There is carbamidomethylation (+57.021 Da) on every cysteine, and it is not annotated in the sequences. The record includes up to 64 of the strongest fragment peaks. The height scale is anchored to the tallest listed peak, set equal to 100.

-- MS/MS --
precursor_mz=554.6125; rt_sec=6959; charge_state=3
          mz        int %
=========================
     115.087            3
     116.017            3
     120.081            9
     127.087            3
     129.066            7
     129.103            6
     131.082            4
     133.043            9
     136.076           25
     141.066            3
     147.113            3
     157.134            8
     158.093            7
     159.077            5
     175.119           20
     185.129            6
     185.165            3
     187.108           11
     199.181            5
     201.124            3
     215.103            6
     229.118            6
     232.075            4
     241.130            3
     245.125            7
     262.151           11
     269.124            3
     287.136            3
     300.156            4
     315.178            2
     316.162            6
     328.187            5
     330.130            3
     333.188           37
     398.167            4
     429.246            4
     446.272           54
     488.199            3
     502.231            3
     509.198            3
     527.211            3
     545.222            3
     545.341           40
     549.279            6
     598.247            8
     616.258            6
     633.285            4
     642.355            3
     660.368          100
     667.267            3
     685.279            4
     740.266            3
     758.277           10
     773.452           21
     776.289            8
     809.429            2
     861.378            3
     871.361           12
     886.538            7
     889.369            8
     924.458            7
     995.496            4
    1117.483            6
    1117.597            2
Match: GAGTEEACLIDVLASR [almost certain]
Calculated monoisotopic mass: 1660.8090 Da
Precursor error: +4.0 ppm
Backbone bonds with an ion: 12 of 15
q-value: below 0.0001
Organism: Dicentrarchus labrax
Observed mass: 1660.816 Da
Order not shown by the fragments: G1-A2, G3-T4
Matched peaks:
- b2, 129.066
- int(GT-CO), 131.082
- C(cam) immonium, 133.043
- int(GT-H2O), 141.066
- int(LA-CO), 157.134
- a3, 158.093
- int(GT), 159.077
- y1, 175.119
- int(LA), 185.129
- int(DV-CO), 187.108
- int(ID-CO), 201.124
- int(DV), 215.103
- int(ID), 229.118
- int(AC), 232.075
- y2-NH3, 245.125
- y2, 262.151
- b4-H2O, 269.124
- b4, 287.136
- y3-H2O, 315.178
- y3-NH3, 316.162
- int(IDV), 328.187
- int(EEA), 330.130
- y3, 333.188
- b5-H2O, 398.167
- y4-NH3, 429.246
- y4, 446.272
- int(CLID), 502.231
- b6-H2O, 527.211
- b6, 545.222
- y5, 545.341
- b7-H2O, 598.247
- b7, 616.258
- y6-H2O, 642.355
- y6, 660.368
- b8-H2O, 758.277
- y7, 773.452
- b8, 776.289
- a9, 861.378
- b9-H2O, 871.361
- y8, 886.538
- b9, 889.369
- b11, 1117.483
- y10, 1117.597

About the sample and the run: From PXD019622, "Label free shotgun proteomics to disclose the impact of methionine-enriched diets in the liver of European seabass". Material from Dicentrarchus labrax was analysed. Sample conditions: material: liver; time: 85 days of feeding. Enzyme used for proteolysis: trypsin. Source instrument: Q Exactive.